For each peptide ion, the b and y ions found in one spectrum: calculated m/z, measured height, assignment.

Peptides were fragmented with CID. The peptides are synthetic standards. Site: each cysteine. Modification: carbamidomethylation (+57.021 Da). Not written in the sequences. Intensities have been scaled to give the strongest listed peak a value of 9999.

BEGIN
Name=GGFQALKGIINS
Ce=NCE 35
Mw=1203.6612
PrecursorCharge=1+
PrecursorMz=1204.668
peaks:
390.177 (int. 100) [b4+]
446.261 (int. 300) [y4+]
461.214 (int. 900) [b5+]
503.282 (int. 200) [y5+]
574.298 (int. 3200) [b6+]
631.377 (int. 1500) [y6+]
702.393 (int. 1400) [b7+]
744.461 (int. 900) [y7+]
759.415 (int. 2199) [b8+]
815.499 (int. 700) [y8+]
872.499 (int. 8798) [b9+]
943.557 (int. 300) [y9+]
985.583 (int. 9999) [b10+]
1090.625 (int. 600) [y10+]
1099.626 (int. 2600) [b11+]
END

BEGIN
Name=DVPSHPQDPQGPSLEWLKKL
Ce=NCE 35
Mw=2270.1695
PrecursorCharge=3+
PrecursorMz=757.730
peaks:
260.197 (int. 200) [y2+]
388.292 (int. 200) [y3+]
501.376 (int. 200) [y4+]
536.246 (int. 400) [b5+]
557.337 (int. 500) [y9++]
579.762 (int. 200) [b11++]
585.848 (int. 600) [y10++]
628.289 (int. 300) [b12++]
633.299 (int. 300) [b6+]
649.877 (int. 200) [y11++]
671.805 (int. 100) [b13++]
687.455 (int. 3701) [y5+]
698.403 (int. 9999) [y12++]
728.347 (int. 500) [b14++]
761.358 (int. 200) [b7+]
792.868 (int. 100) [b15++]
816.498 (int. 200) [y6+]
819.946 (int. 100) [y14++]
868.473 (int. 3000) [y15++]
876.385 (int. 3401) [b8+]
885.908 (int. 200) [b16++]
929.582 (int. 300) [y7+]
937.002 (int. 300) [y16++]
942.450 (int. 400) [b17++]
973.437 (int. 100) [b9+]
980.518 (int. 400) [y17++]
1006.497 (int. 400) [b18++]
1016.614 (int. 200) [y8+]
1029.044 (int. 3601) [y18++]
1070.545 (int. 500) [b19++]
1101.496 (int. 300) [b10+]
1113.667 (int. 200) [y9+]
1158.517 (int. 200) [b11+]
1170.688 (int. 300) [y10+]
1255.570 (int. 100) [b12+]
1395.799 (int. 200) [y12+]
END

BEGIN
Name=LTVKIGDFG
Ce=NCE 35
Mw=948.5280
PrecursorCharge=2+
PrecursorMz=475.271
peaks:
215.139 (int. 3610) [b2+]
223.108 (int. 972) [y2+]
338.135 (int. 278) [y3+]
364.221 (int. 139) [b7++]
368.205 (int. 417) [y7++]
395.156 (int. 417) [y4+]
418.729 (int. 278) [y8++]
437.755 (int. 3056) [b8++]
442.302 (int. 417) [b4+]
508.240 (int. 833) [y5+]
555.386 (int. 833) [b5+]
612.408 (int. 555) [b6+]
636.335 (int. 2361) [y6+]
727.435 (int. 1666) [b7+]
735.404 (int. 9999) [y7+]
836.451 (int. 1111) [y8+]
END

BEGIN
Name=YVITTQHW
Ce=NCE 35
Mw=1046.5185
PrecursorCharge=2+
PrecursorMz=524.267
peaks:
205.097 (int. 1000) [y1+]
263.139 (int. 4899) [b2+]
342.156 (int. 300) [y2+]
376.223 (int. 1300) [b3+]
393.201 (int. 900) [y6++]
422.222 (int. 300) [b7++]
442.735 (int. 100) [y7++]
470.215 (int. 400) [y3+]
477.271 (int. 600) [b4+]
571.262 (int. 1200) [y4+]
578.318 (int. 200) [b5+]
672.310 (int. 3601) [y5+]
706.377 (int. 100) [b6+]
785.394 (int. 9999) [y6+]
843.436 (int. 700) [b7+]
884.462 (int. 200) [y7+]
END

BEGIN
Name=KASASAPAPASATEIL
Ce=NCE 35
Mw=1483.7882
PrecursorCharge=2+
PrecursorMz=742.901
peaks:
245.186 (int. 400) [y2+]
358.208 (int. 200) [b4+]
445.241 (int. 1000) [b5+]
475.276 (int. 200) [y4+]
505.767 (int. 100) [b12++]
516.278 (int. 2900) [b6+]
546.313 (int. 100) [y5+]
556.291 (int. 500) [b13++]
613.330 (int. 300) [b7+]
620.812 (int. 5400) [b14++]
633.345 (int. 600) [y6+]
677.354 (int. 9999) [b15++]
684.367 (int. 3798) [b8+]
801.435 (int. 2700) [y8+]
852.457 (int. 1100) [b10+]
872.472 (int. 100) [y9+]
939.489 (int. 400) [b11+]
969.525 (int. 2400) [y10+]
1010.527 (int. 900) [b12+]
1040.562 (int. 500) [y11+]
1111.574 (int. 600) [b13+]
1127.594 (int. 200) [y12+]
1198.631 (int. 100) [y13+]
1240.617 (int. 2099) [b14+]
END

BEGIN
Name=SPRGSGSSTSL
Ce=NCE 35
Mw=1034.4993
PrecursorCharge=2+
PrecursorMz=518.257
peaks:
219.134 (int. 6000) [y2+]
320.182 (int. 1333) [y3+]
341.193 (int. 889) [b3+]
407.214 (int. 889) [y4+]
409.194 (int. 1555) [b9++]
426.215 (int. 4443) [y9++]
452.710 (int. 9110) [b10++]
474.741 (int. 444) [y10++]
485.247 (int. 1333) [b5+]
494.246 (int. 444) [y5+]
542.268 (int. 889) [b6+]
551.267 (int. 444) [y6+]
629.300 (int. 2221) [b7+]
695.321 (int. 444) [y8+]
716.332 (int. 3554) [b8+]
817.380 (int. 9999) [b9+]
904.412 (int. 1777) [b10+]
END

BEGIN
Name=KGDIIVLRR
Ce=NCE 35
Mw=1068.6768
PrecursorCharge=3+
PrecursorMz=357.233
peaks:
175.119 (int. 400) [y1+]
272.190 (int. 100) [y4++]
328.732 (int. 100) [y5++]
385.274 (int. 2099) [y6++]
414.235 (int. 100) [b4+]
442.787 (int. 600) [y7++]
444.304 (int. 200) [y3+]
448.290 (int. 300) [b8++]
471.298 (int. 9999) [y8++]
END

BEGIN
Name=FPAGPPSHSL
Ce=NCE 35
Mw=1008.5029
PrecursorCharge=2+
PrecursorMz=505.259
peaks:
219.134 (int. 700) [y2+]
245.128 (int. 1600) [b2+]
316.166 (int. 1200) [b3+]
319.169 (int. 900) [y6++]
356.193 (int. 200) [y3+]
373.187 (int. 1400) [b4+]
383.198 (int. 300) [y8++]
396.195 (int. 1200) [b8++]
431.725 (int. 7499) [y9++]
439.711 (int. 9999) [b9++]
443.225 (int. 200) [y4+]
470.240 (int. 200) [b5+]
540.278 (int. 500) [y5+]
637.330 (int. 2900) [y6+]
654.325 (int. 300) [b7+]
694.352 (int. 2600) [y7+]
765.389 (int. 3501) [y8+]
791.383 (int. 1400) [b8+]
862.442 (int. 400) [y9+]
878.416 (int. 3300) [b9+]
END

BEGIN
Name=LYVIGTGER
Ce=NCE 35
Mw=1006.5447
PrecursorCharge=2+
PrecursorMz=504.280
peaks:
175.119 (int. 200) [y1+]
277.155 (int. 6201) [b2+]
304.162 (int. 200) [y2+]
361.183 (int. 1100) [y3+]
366.206 (int. 500) [y7++]
376.223 (int. 5497) [b3+]
447.738 (int. 300) [y8++]
462.231 (int. 1700) [y4+]
489.307 (int. 3601) [b4+]
519.252 (int. 8998) [y5+]
546.329 (int. 800) [b5+]
632.336 (int. 7900) [y6+]
647.376 (int. 700) [b6+]
704.398 (int. 100) [b7+]
731.405 (int. 9999) [y7+]
833.440 (int. 200) [b8+]
894.468 (int. 300) [y8+]
END

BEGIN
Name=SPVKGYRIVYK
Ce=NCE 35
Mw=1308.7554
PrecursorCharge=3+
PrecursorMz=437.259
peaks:
147.113 (int. 700) [y1+]
155.592 (int. 400) [y2++]
185.092 (int. 1400) [b2+]
235.142 (int. 200) [b5++]
284.160 (int. 1100) [b3+]
310.176 (int. 600) [y2+]
316.674 (int. 100) [b6++]
339.719 (int. 400) [y5++]
394.724 (int. 1100) [b7++]
409.245 (int. 8700) [y3+]
412.255 (int. 1300) [b4+]
421.250 (int. 1800) [y6++]
449.761 (int. 3100) [y7++]
451.266 (int. 200) [b8++]
469.277 (int. 600) [b5+]
500.801 (int. 2099) [b9++]
513.808 (int. 9999) [y8++]
522.329 (int. 800) [y4+]
563.343 (int. 7597) [y9++]
582.332 (int. 6201) [b10++]
611.869 (int. 1600) [y10++]
632.340 (int. 300) [b6+]
678.430 (int. 100) [y5+]
898.515 (int. 600) [y7+]
END

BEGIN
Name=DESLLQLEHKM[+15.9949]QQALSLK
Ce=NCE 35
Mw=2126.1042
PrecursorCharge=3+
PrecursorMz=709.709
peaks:
245.077 (int. 959) [b2+]
260.197 (int. 137) [y2+]
332.109 (int. 822) [b3+]
347.229 (int. 411) [y3+]
445.193 (int. 411) [b4+]
460.313 (int. 274) [y4+]
467.755 (int. 137) [y8++]
531.350 (int. 959) [y5+]
558.277 (int. 685) [b5+]
597.312 (int. 137) [b10++]
600.332 (int. 2329) [y10++]
659.409 (int. 685) [y6+]
664.853 (int. 685) [y11++]
670.829 (int. 274) [b11++]
686.336 (int. 548) [b6+]
721.395 (int. 1781) [y12++]
734.859 (int. 137) [b12++]
785.424 (int. 3835) [y13++]
787.467 (int. 411) [y7+]
798.888 (int. 137) [b13++]
799.420 (int. 548) [b7+]
834.406 (int. 411) [b14++]
841.967 (int. 9999) [y14++]
890.949 (int. 685) [b15++]
898.509 (int. 3288) [y15++]
928.462 (int. 411) [b8+]
934.503 (int. 1506) [y8+]
942.025 (int. 8769) [y16++]
991.007 (int. 411) [b17++]
1062.598 (int. 137) [y9+]
1065.521 (int. 274) [b9+]
1193.616 (int. 274) [b10+]
1199.656 (int. 137) [y10+]
END

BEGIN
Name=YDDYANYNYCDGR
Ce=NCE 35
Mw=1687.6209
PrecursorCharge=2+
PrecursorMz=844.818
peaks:
279.098 (int. 600) [b2+]
347.167 (int. 800) [y3+]
394.124 (int. 2400) [b3+]
507.198 (int. 3501) [y4+]
557.188 (int. 800) [b4+]
566.727 (int. 200) [y9++]
628.225 (int. 1999) [b5+]
648.259 (int. 400) [y10++]
670.261 (int. 4199) [y5+]
705.773 (int. 1000) [y11++]
742.268 (int. 1600) [b6+]
763.286 (int. 100) [y12++]
784.304 (int. 9999) [y6+]
905.331 (int. 1800) [b7+]
947.368 (int. 6601) [y7+]
1019.374 (int. 900) [b8+]
1061.411 (int. 8900) [y8+]
1132.448 (int. 5898) [y9+]
1182.438 (int. 1200) [b9+]
1295.511 (int. 1200) [y10+]
1342.468 (int. 300) [b10+]
1410.538 (int. 600) [y11+]
1457.495 (int. 700) [b11+]
END